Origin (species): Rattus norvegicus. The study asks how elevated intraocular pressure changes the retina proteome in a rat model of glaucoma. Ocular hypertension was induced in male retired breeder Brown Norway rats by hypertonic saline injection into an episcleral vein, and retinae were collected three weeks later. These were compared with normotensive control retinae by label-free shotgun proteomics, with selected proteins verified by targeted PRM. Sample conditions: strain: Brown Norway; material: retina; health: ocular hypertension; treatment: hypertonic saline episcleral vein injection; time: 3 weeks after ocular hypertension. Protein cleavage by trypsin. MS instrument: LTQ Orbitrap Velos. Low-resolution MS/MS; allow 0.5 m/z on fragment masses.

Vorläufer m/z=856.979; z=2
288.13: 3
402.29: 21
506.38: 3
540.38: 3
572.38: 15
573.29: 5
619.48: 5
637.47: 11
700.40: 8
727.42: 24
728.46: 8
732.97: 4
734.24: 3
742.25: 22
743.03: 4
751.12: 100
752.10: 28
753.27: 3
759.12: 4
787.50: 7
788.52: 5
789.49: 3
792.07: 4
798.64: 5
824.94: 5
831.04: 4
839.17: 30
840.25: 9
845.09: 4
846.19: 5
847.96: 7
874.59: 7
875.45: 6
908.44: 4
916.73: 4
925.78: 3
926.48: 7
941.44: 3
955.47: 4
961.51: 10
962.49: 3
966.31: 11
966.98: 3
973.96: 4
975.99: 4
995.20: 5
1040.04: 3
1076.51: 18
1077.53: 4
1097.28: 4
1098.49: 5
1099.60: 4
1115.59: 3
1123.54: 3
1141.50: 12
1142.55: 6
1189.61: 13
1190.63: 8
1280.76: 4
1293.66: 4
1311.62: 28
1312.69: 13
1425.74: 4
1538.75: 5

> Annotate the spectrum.
288.13 y2 +LR, 402.29 y3 +N, 572.38 y5 +GI, 700.40 y6 +Q, 787.50 y7 +S, 874.59 y8 +S, 961.51 y9 +S, 1076.51 y10 +D, 1189.61 y11 +L, 751.12 y14 2+ +PTL, 637.47 b6, 839.17 b8 +DS, 926.48 b9 +S, 1141.50 b11 +SQ, 1311.62 b13 +GI, 1425.74 b14 +N, 1538.75 b15 +L, 506.38 b5-H2O, 619.48 b6-H2O, 908.44 b9-H2O, 1123.54 b11-H2O, 1293.66 b13-H2O, 847.96 p-H2O 2+, 573.29 y5 isotope, 840.25 b8 isotope, 962.49 y9 isotope, 1077.53 y10 isotope, 1142.55 b11 isotope, 1190.63 y11 isotope, 1312.69 b13 isotope

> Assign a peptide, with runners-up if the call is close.
VLPTLLDSSSQGINLR, 0.99